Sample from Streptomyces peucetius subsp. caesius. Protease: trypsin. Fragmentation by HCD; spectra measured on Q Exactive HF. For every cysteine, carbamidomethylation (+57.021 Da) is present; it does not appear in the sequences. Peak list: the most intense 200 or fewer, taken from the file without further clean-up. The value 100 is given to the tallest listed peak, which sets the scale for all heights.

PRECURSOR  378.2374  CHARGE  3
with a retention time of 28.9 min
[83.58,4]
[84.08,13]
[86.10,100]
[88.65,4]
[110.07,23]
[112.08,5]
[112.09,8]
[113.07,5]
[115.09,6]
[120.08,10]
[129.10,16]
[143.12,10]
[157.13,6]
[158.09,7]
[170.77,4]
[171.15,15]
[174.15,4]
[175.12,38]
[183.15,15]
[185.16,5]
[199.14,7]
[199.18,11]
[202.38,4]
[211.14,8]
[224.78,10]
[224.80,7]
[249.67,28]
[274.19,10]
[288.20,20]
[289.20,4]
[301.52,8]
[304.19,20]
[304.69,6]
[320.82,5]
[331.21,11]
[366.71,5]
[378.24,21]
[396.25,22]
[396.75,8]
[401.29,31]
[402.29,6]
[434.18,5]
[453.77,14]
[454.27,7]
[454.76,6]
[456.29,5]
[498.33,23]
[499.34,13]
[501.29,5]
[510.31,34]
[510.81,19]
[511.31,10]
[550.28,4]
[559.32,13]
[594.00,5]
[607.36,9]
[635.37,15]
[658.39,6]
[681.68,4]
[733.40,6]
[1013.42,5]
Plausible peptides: {"LLDRHPLLR": 0.99}
PTMs: none | Calculated monoisotopic mass: 1131.6877 Da | Mass error: +2.4 ppm | Matched intensity: 60% | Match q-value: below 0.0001 | Protein: Amino acid adenylation domain-containing protein (OGH68_30815, A0ABY6IFC3) | Position in protein: 1103-1111 | Taxon: Streptomyces peucetius | Observed mass: 1131.690 Da
Fragment annotation: 86.10: L/I immonium; 110.07: H immonium; 112.09: R-NH3 immonium; 158.09: y1-NH3; 175.12: y1; 183.15: internal PL-CO; 199.18: a2; 211.14: internal PL; 249.67: y4^2; 288.20: y2; 289.20: y2 13C; 366.71: b6^2; 378.24: precursor^3; 396.25: y6^2; 396.75: y6^2 13C; 401.29: y3; 402.29: y3 13C; 453.77: y7^2; 454.27: y7^2 13C; 510.31: y8^2; 510.81: y8^2 13C; 511.31: y8^2 13C2; 635.37: b5